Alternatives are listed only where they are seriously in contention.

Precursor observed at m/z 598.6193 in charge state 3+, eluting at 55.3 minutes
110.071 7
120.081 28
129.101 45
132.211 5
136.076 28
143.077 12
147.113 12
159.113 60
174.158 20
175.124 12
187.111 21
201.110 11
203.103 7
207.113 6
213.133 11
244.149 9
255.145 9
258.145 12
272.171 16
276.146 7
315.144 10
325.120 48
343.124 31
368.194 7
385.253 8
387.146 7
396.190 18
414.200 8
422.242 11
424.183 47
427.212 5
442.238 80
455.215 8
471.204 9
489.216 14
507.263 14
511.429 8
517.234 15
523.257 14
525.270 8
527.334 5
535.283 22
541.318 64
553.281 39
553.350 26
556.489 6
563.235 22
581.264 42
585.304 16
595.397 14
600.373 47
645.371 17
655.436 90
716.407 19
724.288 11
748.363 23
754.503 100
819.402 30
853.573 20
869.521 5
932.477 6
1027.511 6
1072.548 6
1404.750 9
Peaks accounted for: 147.113 is y1, 422.242 is y3, 585.304 is y4, 748.363 is y5, 819.402 is y6, 932.477 is y7, 187.111 is b2, 258.145 is b3, 129.101 is y1-18, 1072.548 is y9-18, 159.113 is a2, 120.081 is imm. F, 136.076 is imm. Y
Proposed sequence: SVAAEDMGTIAYYFQK
Confidence in the match: almost certain
Mods: none
Chemical formula: C81H120N18O26S
Bond coverage: 8 of 15
Precursor neutral mass: 1792.836 Da
Residues the ladder does not order: S1-V2, A4-T9, F14-Q15

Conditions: Enzymatic digestion was performed using trypsin.